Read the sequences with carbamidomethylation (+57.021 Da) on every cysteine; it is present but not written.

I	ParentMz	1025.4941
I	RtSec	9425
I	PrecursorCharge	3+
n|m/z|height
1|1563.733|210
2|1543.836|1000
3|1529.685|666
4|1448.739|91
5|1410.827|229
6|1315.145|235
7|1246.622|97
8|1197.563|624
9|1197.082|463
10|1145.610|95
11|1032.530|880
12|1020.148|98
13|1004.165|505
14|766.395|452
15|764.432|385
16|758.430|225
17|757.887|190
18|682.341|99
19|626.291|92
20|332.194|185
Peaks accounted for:
y9+	1032.53
y10+	1145.61
y13+	1448.74
y14+	1563.73
y22++	1197.08
y23++	1246.62
y24++	1315.15
b6+	682.34
b12++	626.29
parent-CH4SO+++	1004.17
Proposed sequence: NIAM[Oxidation]HVAASNPEFLDSSEISAEAIEREK - 90%
Molecular formula: C130H208N36O48S
Calculated monoisotopic mass: 3073.4662 Da
Explained intensity: 41%
Cleavages seen: 8 of 27
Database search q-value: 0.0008
From protein: Elongation factor Ts (tsf, Q88MH9)
Location: 168-195
Taxon: Pseudomonas putida

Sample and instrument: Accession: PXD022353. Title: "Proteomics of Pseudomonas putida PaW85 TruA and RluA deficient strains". The sample analysed here came from Pseudomonas putida KT2440. Experimental condition: strain: PaW85 (KT2440 isogenic); material: whole cells; genotype: truA deletion; medium: M9 glucose + casamino acids; time: mid-log phase. For digestion, trypsin was used. These spectra were measured on LTQ Orbitrap XL.